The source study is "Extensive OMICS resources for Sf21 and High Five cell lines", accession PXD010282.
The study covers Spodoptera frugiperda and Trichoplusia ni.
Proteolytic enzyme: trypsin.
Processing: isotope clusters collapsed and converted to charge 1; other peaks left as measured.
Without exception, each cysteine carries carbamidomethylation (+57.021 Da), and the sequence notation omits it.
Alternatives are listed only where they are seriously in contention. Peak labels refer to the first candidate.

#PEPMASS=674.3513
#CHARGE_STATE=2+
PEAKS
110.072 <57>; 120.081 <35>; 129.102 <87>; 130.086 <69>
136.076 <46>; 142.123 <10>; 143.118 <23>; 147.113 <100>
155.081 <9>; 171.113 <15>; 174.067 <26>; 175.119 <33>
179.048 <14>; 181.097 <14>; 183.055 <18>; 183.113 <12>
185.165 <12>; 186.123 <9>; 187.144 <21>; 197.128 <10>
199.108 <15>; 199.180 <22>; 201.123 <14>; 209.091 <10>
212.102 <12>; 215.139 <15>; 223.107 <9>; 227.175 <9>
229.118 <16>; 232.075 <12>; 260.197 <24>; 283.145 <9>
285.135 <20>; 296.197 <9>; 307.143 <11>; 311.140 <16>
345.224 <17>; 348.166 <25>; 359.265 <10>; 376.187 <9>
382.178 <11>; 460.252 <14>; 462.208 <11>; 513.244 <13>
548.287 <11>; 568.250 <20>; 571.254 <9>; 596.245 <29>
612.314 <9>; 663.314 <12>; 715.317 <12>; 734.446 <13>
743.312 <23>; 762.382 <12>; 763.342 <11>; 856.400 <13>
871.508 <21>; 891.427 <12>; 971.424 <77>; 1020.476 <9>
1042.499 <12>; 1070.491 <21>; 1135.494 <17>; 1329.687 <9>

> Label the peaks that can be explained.
147.113: y1 | 260.197: y2 | 359.265: y3 | 734.446: y6 | 871.508: y7 | 129.102: y1-H2O | 130.086: y1-NH3 | 209.091: b2-H2O | 596.245: b5-H2O | 743.312: b6-H2O | 856.400: b7-H2O | 971.424: b8-H2O | 1070.491: b9-H2O | 199.108: a2 | 201.123: int LD-CO | 229.118: int LD | 285.135: int HF | 376.187: int FLD | 513.244: int HFLD | 110.072: Imm-H | 120.081: Imm-F | 136.076: Imm-Y

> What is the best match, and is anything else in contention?
EPSYHFLDVIK - confident

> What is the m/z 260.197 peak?
m/z 260.197 = y2; the last 2 residues (IK), charge 1+.

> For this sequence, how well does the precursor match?
A theoretical m/z of 674.3508 puts the error at +0.7 ppm.